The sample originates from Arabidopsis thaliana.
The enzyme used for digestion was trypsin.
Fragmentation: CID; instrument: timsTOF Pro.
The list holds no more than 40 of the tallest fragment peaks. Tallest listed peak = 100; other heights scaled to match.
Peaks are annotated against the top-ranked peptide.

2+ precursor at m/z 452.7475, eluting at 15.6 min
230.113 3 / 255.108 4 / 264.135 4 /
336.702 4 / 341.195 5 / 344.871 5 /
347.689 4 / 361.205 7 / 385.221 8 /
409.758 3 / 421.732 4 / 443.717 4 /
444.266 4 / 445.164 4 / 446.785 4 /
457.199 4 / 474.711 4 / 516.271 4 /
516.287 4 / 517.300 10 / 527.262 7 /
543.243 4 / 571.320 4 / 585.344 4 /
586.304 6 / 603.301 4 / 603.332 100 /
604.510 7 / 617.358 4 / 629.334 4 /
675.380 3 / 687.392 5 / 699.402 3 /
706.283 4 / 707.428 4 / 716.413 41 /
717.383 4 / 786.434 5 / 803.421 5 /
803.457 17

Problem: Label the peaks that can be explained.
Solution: y5 (603.332); y6 (716.413); y3-NH3 (385.221); y5-NH3 (586.304); y7 (803.421); y4 (516.287)

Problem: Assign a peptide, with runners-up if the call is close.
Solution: TSISNLNR (95%)